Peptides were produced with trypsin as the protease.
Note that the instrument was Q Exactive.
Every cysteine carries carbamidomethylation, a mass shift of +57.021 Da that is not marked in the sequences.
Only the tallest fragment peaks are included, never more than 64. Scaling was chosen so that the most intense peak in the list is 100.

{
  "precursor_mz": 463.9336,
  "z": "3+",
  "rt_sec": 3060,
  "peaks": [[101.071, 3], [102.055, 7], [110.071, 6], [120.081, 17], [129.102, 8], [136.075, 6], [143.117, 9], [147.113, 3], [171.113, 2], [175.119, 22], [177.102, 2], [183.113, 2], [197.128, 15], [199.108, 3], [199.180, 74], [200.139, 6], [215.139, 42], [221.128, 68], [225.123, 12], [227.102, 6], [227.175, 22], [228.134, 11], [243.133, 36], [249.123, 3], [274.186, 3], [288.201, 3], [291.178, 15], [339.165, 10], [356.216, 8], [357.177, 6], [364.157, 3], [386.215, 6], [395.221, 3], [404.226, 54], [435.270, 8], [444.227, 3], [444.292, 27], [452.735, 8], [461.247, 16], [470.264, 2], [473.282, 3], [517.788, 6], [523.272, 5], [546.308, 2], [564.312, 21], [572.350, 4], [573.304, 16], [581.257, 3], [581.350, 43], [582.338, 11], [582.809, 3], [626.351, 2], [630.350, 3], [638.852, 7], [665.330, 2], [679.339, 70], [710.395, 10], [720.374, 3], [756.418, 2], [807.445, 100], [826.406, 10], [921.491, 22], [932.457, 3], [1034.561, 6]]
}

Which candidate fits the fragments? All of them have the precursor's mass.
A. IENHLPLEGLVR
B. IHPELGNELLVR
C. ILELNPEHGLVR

The answer is ILELNPEHGLVR, option C. Series b and y, matched ions: 6 for A, 3 for B and 15 for C.

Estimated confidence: firm, 99%
Annotated peaks: [(102.06, "imm(E)"), (110.07, "imm(H)"), (143.12, "int GL-CO"), (171.11, "int GL"), (175.12, "y1"), (199.11, "int PE-CO"), (199.18, "a2"), (200.14, "int LN-CO"), (215.14, "int LE-CO"), (225.12, "int LE-H2O"), (227.10, "int PE"), (227.18, "b2"), (228.13, "int LN"), (243.13, "int LE"), (274.19, "y2"), (291.18, "y5²⁺"), (339.17, "int ELN-H2O"), (356.22, "b3"), (357.18, "int ELN"), (395.22, "y7-H2O²⁺"), (404.23, "y7²⁺"), (444.29, "y4"), (452.74, "y8-NH3²⁺"), (461.25, "y8²⁺"), (517.79, "y9²⁺"), (573.30, "y10-H2O²⁺"), (581.35, "y5"), (638.85, "y11²⁺"), (710.40, "y6"), (807.45, "y7"), (921.49, "y8"), (1034.56, "y9")]